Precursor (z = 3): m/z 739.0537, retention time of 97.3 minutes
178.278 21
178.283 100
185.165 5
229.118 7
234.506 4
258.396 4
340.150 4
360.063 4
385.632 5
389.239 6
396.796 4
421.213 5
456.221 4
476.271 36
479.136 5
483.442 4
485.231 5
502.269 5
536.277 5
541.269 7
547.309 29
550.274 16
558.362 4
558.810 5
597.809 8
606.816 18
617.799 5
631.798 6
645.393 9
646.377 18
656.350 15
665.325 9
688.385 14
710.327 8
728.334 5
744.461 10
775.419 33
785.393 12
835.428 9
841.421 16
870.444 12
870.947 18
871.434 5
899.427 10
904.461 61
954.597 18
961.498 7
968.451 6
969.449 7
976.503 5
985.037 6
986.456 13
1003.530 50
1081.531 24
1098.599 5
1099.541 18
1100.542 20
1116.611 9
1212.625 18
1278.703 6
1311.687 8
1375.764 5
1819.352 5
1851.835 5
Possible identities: {"LDAEHVAYSLLVEEVASIEK": "99%"}
PTMs: none
Matched intensity: 61%
Cleavages seen: 12 of 19
Precursor neutral mass: 2214.139 Da
Identified fragments: 904.46 y(8), 1003.53 y(9), 476.27 y(4), 775.42 y(7), 547.31 y(5), 1081.53 b(10)-H2O, 1100.54 b(10) isotope, 646.38 y(6), 1212.63 b(11), 1099.54 b(10), 870.95 b(16)^2+ isotope, 606.82 b(11)^2+, 550.27 b(10)^2+, 656.35 b(12)^2+, 986.46 b(9), 785.39 b(14)^2+, 870.44 b(16)^2+, 899.43 b(8), 665.33 b(6), 1116.61 y(10), 1311.69 b(12), 597.81 b(11)-H2O^2+, 541.27 b(10)-H2O^2+, 229.12 b(2), 961.50 b(18)-H2O^2+, 389.24 y(3), 968.45 b(9)-H2O, 502.27 y(9)^2+, 1098.60 y(10)-H2O, 558.81 y(10)^2+, 871.43 a(8)

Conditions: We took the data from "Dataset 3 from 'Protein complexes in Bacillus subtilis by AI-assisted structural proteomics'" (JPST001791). The biological material was derived from Bacillus subtilis subsp. subtilis str. 168. Experimental condition: strain: 168; material: cells, soluble proteome; treatment: in-cell crosslinking with DSSO; extract: crosslinked peptides enriched by cation exchange and size exclusion chromatography. Digestion of the proteins employed trypsin. Acquired on Orbitrap Fusion Lumos.